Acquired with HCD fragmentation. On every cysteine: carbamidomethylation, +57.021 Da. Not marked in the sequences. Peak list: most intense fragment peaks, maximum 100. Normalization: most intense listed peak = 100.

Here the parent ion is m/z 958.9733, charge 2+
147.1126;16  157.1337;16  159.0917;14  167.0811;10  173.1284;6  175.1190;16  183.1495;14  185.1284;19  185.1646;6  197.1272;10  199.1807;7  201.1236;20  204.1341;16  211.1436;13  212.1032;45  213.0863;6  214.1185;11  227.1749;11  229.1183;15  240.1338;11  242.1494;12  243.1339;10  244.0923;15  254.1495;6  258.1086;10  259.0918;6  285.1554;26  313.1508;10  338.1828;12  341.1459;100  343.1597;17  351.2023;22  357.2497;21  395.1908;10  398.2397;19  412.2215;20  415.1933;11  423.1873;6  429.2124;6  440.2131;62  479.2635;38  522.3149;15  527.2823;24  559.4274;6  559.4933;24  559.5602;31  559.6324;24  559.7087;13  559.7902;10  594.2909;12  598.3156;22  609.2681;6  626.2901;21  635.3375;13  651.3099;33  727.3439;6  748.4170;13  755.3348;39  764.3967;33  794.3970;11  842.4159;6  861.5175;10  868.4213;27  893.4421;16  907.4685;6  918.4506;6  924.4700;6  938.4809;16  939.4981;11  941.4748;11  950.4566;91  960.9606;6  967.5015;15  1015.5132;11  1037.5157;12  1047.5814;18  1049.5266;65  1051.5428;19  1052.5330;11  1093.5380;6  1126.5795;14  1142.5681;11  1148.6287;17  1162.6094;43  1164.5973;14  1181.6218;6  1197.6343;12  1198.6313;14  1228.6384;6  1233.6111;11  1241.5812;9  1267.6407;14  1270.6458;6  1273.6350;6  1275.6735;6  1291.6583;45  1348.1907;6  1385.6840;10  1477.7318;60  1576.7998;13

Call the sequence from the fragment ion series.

The precursor, m/z 958.9733 with charge state 2+, has neutral mass 1915.932 Da.

y ladder, read from the C-terminal end, beginning with water plus a proton (19.018):
y1 147.1126: +128.0948 = K
y2 204.1341: +57.0215 = G
y3 351.2023: +147.0682 = F
y ion 479.2635: +128.0612 = a gap, perhaps Q, or A + G
y ion 594.2909: +115.0274 = D
y ion 651.3099: +57.0190 = G
y ion 764.3967: +113.0868 = L/I
y ion 893.4421: +129.0454 = E
y ion 950.4566: +57.0145 = G
y ion 1049.5266: +99.0700 = V
y ion 1162.6094: +113.0828 = L/I
y ion 1291.6583: +129.0489 = E
y ion 1477.7318: +186.0735 = W
y ion 1576.7998: +99.0680 = V
Beyond the last y ion, up to the whole peptide (MH+): 340.14 = a stretch that the mass alone does not identify

In the b series, reading runs from the N-terminus and begins at a proton (1.007):
b2 212.1032: +211.0959 = a gap, perhaps N + P
b3 341.1459: +129.0427 = E
b4 440.2131: +99.0672 = V
b5 626.2901: +186.0770 = W
b6 755.3348: +129.0447 = E
b7 868.4213: +113.0865 = L/I

Combined: <211.0959>EVWELVGELGD<128.0612>FGK. These steps give only the mass of each gap. L is written for L/I.

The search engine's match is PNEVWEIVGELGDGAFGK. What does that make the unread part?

Gap 211.0959 -> PN (211.096)
Gap 128.0612 -> GA (128.059)
Peptide mass: 1915.932 Da (calculated).

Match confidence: 0.99
Peak labels: 147.1126 y1, 159.0917 immonium W, 201.1236 internal EV-CO, 204.1341 y2, 212.1032 b2, 229.1183 internal EV, 243.1339 internal EI, 244.0923 internal NE, 313.1508 a3, 341.1459 b3, 343.1597 internal NEV, 351.2023 y3, 412.2215 a4, 423.1873 b4-NH3, 429.2124 internal WEI, 440.2131 b4, 479.2635 y5, 594.2909 y6, 609.2681 b5-NH3, 626.2901 b5, 651.3099 y7, 727.3439 a6, 755.3348 b6, 764.3967 y8, 868.4213 b7, 893.4421 y9, 950.4566 y10, 1049.5266 y11, 1162.6094 y12, 1273.6350 y13-H2O, 1291.6583 y13, 1477.7318 y14, 1576.7998 y15